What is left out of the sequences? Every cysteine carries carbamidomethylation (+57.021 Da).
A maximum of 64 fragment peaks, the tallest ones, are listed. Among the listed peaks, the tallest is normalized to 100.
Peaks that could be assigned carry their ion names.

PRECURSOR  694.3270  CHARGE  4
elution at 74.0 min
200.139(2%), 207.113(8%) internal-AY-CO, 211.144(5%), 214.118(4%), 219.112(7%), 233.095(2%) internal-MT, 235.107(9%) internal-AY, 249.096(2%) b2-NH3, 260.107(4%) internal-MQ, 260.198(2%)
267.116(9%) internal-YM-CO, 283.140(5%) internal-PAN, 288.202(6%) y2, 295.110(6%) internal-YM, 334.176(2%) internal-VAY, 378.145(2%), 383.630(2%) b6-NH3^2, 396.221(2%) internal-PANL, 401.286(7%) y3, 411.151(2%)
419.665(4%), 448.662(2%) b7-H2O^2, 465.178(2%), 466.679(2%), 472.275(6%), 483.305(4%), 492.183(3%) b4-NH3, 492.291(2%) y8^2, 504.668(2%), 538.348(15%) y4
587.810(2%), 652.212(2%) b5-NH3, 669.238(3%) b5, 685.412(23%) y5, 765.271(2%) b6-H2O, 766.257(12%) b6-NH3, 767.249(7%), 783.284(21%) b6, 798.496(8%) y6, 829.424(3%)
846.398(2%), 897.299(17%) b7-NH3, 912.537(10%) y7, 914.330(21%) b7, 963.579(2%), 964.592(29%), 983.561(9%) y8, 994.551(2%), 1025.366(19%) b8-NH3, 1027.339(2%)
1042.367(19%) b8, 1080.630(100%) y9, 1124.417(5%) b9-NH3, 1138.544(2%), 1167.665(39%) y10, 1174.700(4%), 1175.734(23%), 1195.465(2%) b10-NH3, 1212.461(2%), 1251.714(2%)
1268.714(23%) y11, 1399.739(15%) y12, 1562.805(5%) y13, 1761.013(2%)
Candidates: {"QHQDCNMQVAYMTSPANLFHILR": "99%"}
Mods: only the fixed ones
Theoretical neutral mass: 2773.2887 Da
Precursor mass error: -3.5 ppm
Share of listed intensity explained: 78%
Precursor neutral mass: 2773.279 Da

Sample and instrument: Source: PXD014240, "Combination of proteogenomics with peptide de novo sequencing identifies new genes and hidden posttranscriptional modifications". Taxon: Sordaria macrospora. Proteins were digested with trypsin.